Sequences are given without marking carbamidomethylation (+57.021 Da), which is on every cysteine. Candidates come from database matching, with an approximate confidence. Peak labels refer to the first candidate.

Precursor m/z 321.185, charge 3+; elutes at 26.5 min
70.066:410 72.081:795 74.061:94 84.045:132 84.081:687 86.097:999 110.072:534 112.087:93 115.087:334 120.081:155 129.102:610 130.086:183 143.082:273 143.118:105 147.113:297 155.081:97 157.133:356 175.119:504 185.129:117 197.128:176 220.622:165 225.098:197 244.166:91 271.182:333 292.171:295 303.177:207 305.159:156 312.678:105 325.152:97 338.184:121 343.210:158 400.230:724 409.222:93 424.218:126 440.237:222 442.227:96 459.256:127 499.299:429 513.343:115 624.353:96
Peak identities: 175.119 -> y1; 303.177 -> y2; 440.237 -> y3; 220.622 -> y3++; 624.353 -> y5; 312.678 -> y5++; 292.171 -> y7+++; 225.098 -> b2; 338.184 -> b3; 409.222 -> b4; 84.045 -> imm(Q-NH3); 86.097 -> imm(L/I); 110.072 -> imm(H); 112.087 -> imm(R-NH3)
Sequence: SHLAIHQR [0.99]
Molecular formula: C41H68N16O11 | Calculated monoisotopic mass: 960.5253 Da | Backbone bonds with an ion: 7 of 7 | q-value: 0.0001 | Observed mass: 960.533 Da | Residues whose order the peaks leave open: none

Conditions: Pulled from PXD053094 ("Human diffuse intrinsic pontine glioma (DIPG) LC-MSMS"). The biological source of the sample is Homo sapiens. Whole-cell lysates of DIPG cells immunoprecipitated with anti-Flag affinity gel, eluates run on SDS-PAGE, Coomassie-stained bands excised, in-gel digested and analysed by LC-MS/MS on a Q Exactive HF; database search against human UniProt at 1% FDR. The sample: material: anti-Flag immunoprecipitate from whole-cell lysate; extract: Flag affinity pull-down, SDS-PAGE gel bands. The protease used was trypsin. How were the spectra acquired? On Q Exactive HF, using HCD.